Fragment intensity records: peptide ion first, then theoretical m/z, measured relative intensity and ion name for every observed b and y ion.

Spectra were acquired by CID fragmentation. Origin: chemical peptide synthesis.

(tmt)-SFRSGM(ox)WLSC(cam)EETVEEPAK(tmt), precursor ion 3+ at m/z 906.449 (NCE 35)
376.276|167 [y1];
447.313|42 [y2];
544.366|792 [y3];
605.816|42 [b8(2+)];
649.332|42 [b9(2+)];
673.408|250 [y4];
793.868|125 [b11(2+)];
802.451|458 [y5];
858.390|292 [b12(2+)];
908.913|42 [b13(2+)];
958.448|333 [b14(2+)];
1002.567|125 [y7];
1022.969|458 [b15(2+)];
1087.490|1000 [b16(2+)];
1131.609|83 [y8];
1136.017|42 [b17(2+)];
1171.535|42 [b18(2+)]

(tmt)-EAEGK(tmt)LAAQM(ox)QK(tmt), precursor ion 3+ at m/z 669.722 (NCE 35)
487.290|333 [b5(2+)];
504.334|333 [y2];
543.832|333 [b6(2+)];
579.350|667 [b7(2+)];
614.869|1000 [b8(2+)];
616.314|333 [b4];
651.370|667 [y3];
724.937|333 [y9(2+)]

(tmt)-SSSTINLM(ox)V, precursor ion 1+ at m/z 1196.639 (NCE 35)
404.234|20 [b2];
491.266|60 [b3];
592.314|190 [b4];
705.398|410 [b5];
706.380|10 [y6];
819.441|550 [b6];
880.444|10 [y8];
932.525|1000 [b7];
1079.560|450 [b8]

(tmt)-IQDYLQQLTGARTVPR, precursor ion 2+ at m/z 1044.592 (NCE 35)
343.254|74 [b1];
371.240|21 [y3];
429.251|21 [y8(2+)];
471.313|74 [b2];
472.288|64 [y4];
485.793|11 [y9(2+)];
549.823|11 [y10(2+)];
586.340|627 [b3];
613.852|21 [y11(2+)];
628.389|32 [y5];
670.394|43 [y12(2+)];
699.426|11 [y6];
749.403|106 [b4];
751.926|1000 [y13(2+)];
756.448|64 [y7];
808.952|149 [b12(2+)];
809.439|21 [y14(2+)];
857.495|74 [y8];
859.475|149 [b13(2+)];
862.487|138 [b5];
873.468|85 [y15(2+)];
909.010|340 [b14(2+)];
957.536|234 [b15(2+)];
970.579|85 [y9];
990.546|138 [b6];
1098.638|21 [y10];
1118.604|96 [b7];
1226.696|117 [y11];
1231.688|117 [b8];
1332.736|32 [b9];
1339.781|43 [y12];
1460.795|85 [b11];
1502.844|330 [y13];
1616.896|43 [b12];
1617.871|32 [y14];
1717.943|32 [b13];
1817.012|53 [b14];
1914.065|64 [b15]

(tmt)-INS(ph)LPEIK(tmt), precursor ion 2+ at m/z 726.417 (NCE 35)
343.254|200 [b1];
358.231|10 [y4(2+)];
376.276|310 [y1];
457.297|210 [b2];
489.360|310 [y2];
618.402|40 [y3];
624.296|30 [b3];
715.455|1000 [y4];
737.380|10 [b4];
828.539|830 [y5];
963.475|120 [b6];
995.538|70 [y6];
1076.559|220 [b7];
1109.581|60 [y7]

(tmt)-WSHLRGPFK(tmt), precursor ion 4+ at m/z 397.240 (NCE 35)
303.847|40 [b5(3+)];
310.702|10 [y3(2+)];
320.674|90 [b3(2+)];
322.854|90 [b6(3+)];
355.205|70 [b7(3+)];
361.892|210 [y7(3+)];
376.276|250 [y1];
377.216|60 [b4(2+)];
404.228|50 [b8(3+)];
416.250|40 [b1];
417.263|180 [y5(2+)];
455.266|20 [b5(2+)];
473.805|1000 [y6(2+)];
483.777|40 [b6(2+)];
503.282|110 [b2];
523.344|70 [y2];
532.304|10 [b7(2+)];
542.335|120 [y7(2+)];
585.851|20 [y8(2+)];
605.838|10 [b8(2+)];
620.397|10 [y3];
640.340|20 [b3];
677.418|20 [y4]

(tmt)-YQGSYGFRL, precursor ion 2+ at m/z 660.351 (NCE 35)
288.203|30 [y2];
393.234|260 [b1];
400.208|20 [y7(2+)];
435.271|30 [y3];
492.293|70 [y4];
521.292|270 [b2];
578.314|140 [b3];
594.804|1000 [b8(2+)];
655.356|40 [y5];
665.346|100 [b4];
742.388|60 [y6];
799.410|260 [y7];
828.409|280 [b5];
885.430|400 [b6];
927.468|440 [y8];
1032.499|270 [b7]

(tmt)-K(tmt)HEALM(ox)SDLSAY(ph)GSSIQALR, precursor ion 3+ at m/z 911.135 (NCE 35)
288.203|10 [y2];
294.218|10 [b1(2+)];
300.695|30 [y5(2+)];
359.240|70 [y3];
362.747|60 [b2(2+)];
387.727|20 [y7(2+)];
416.238|40 [y8(2+)];
427.268|240 [b3(2+)];
462.787|220 [b4(2+)];
487.299|90 [y4];
519.329|180 [b5(2+)];
537.753|20 [y9(2+)];
573.271|40 [y10(2+)];
587.428|100 [b1];
592.847|180 [b6(2+)];
600.383|80 [y5];
616.787|50 [y11(2+)];
636.363|70 [b7(2+)];
673.329|40 [y12(2+)];
687.415|110 [y6];
693.876|840 [b8(2+)];
724.487|70 [b2];
730.843|70 [y13(2+)];
750.418|570 [b9(2+)];
774.447|160 [y7];
793.934|190 [b10(2+)];
829.453|160 [b11(2+)];
831.468|420 [y8];
847.876|520 [y15(2+)];
853.530|1000 [b3];
924.567|50 [b4];
939.937|40 [y17(2+)];
950.968|110 [b12(2+)];
979.478|70 [b13(2+)];
1004.458|40 [y18(2+)];
1022.994|60 [b14(2+)];
1037.651|100 [b5];
1066.510|50 [b15(2+)];
1072.988|50 [y19(2+)];
1074.498|320 [y9];
1123.052|70 [b16(2+)];
1145.535|300 [y10];
1184.686|40 [b6];
1187.082|100 [b17(2+)];
1222.600|90 [b18(2+)];
1232.567|500 [y11];
1271.718|30 [b7];
1279.142|130 [b19(2+)];
1345.651|330 [y12];
1386.745|20 [b8];
1460.678|60 [y13];
1499.829|10 [b9];
1547.710|70 [y14];
1878.867|10 [y17]

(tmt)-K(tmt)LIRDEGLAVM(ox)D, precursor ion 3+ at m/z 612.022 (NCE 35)
281.080|100 [y2];
380.149|30 [y3];
407.302|10 [b3(2+)];
451.186|20 [y4];
485.352|130 [b4(2+)];
542.866|320 [b5(2+)];
567.777|930 [y10(2+)];
635.898|30 [b7(2+)];
692.440|220 [b8(2+)];
727.958|840 [b9(2+)];
750.334|30 [y7];
777.493|1000 [b10(2+)];
851.010|20 [b11(2+)]

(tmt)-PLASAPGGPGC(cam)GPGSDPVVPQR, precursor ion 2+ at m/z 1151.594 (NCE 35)
400.230|90 [y3];
440.307|70 [b2];
499.299|20 [y4];
511.344|110 [b3];
598.376|170 [b4];
669.413|220 [b5];
695.420|1000 [y6];
766.466|10 [b6];
810.447|20 [y7];
817.391|20 [y17(2+)];
823.488|40 [b7];
880.509|80 [b8];
1034.583|20 [b10];
1051.553|30 [y10];
1108.575|50 [y11];
1194.614|40 [b11];
1251.635|40 [b12];
1268.605|10 [y12];
1405.710|10 [b14];
1422.679|60 [y14];
1479.701|30 [y15];
1492.742|20 [b15];
1536.722|30 [y16];
1607.769|610 [b16];
1633.775|390 [y17];
1704.821|50 [b17];
1791.844|60 [y19];
1803.890|20 [b18];
1862.881|30 [y20];
1902.958|110 [b19]

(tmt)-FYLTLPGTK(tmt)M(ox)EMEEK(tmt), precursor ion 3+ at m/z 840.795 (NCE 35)
376.276|513 [y1];
377.239|461 [b1];
505.318|333 [y2];
540.302|487 [b2];
634.361|179 [y3];
653.386|641 [b3];
699.872|128 [y7(2+)];
740.452|385 [b9(2+)];
750.396|179 [y8(2+)];
754.434|692 [b4];
765.401|77 [y4];
778.907|103 [y9(2+)];
813.970|923 [b10(2+)];
827.433|1000 [y10(2+)];
867.518|872 [b5];
878.491|26 [b11(2+)];
883.975|231 [y11(2+)];
934.499|564 [y12(2+)];
944.012|77 [b12(2+)];
964.570|51 [b6];
991.041|385 [y13(2+)];
1008.533|154 [b13(2+)];
1021.592|51 [b7];
1041.479|385 [y6];
1072.573|795 [y14(2+)];
1122.640|51 [b8];
1499.785|26 [y8];
1653.859|51 [y10]

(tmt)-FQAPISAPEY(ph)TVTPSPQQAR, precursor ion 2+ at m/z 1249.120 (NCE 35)
374.215|10 [y3];
377.239|70 [b1];
502.273|10 [y4];
505.297|480 [b2];
576.334|630 [b3];
599.326|230 [y5];
673.387|80 [b4];
686.358|40 [y6];
777.353|10 [y13(2+)];
783.411|1000 [y7];
786.471|380 [b5];
812.872|20 [y14(2+)];
856.388|70 [y15(2+)];
873.503|350 [b6];
884.458|480 [y8];
912.930|20 [y16(2+)];
944.540|640 [b7];
961.456|20 [y17(2+)];
983.527|120 [y9];
1041.593|10 [b8];
1061.004|20 [y19(2+)];
1084.575|160 [y10];
1170.636|130 [b9];
1327.604|120 [y11];
1413.665|70 [b10];
1456.647|60 [y12];
1514.713|70 [b11];
1553.700|840 [y13];
1613.781|220 [b12];
1624.737|210 [y14];
1711.769|320 [y15];
1714.829|140 [b13];
1811.882|20 [b14];
1824.853|120 [y16];
1921.906|480 [y17];
1992.943|100 [y18]